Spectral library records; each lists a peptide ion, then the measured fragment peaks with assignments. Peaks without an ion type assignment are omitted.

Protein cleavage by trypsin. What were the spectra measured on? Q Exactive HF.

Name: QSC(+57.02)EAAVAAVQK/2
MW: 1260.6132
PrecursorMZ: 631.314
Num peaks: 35
101.071 55 a1
129.102 84 y1-H2O
130.086 39 y1-NH3
133.043 75 imm(C(cam))
147.113 44 y1
171.112 10 internal AV
188.102 21 a2
198.087 35 b2-H2O
199.071 40 b2-NH3
216.097 29 b2
228.134 22 internal VQ
242.149 29 internal AAV
257.161 37 y2-H2O
258.143 60 y2-NH3
275.171 60 y2
290.080 38 internal C(+57.02)E
313.186 25 internal AAVA
359.100 32 b3-NH3
361.116 19 internal C(+57.02)EA
374.238 40 y3
445.275 48 y4
487.159 9 b4-H2O
488.141 40 b4-NH3
516.310 100 y5
559.176 37 b5-NH3
615.382 57 y6
622.307 79 precursor-H2O^2
629.232 11 b6-H2O
686.419 67 y7
728.297 27 b7-H2O
757.456 76 y8
799.333 23 b8-H2O
870.371 32 b9-H2O
886.489 30 y9
1046.519 31 y10
Match confidence: 99%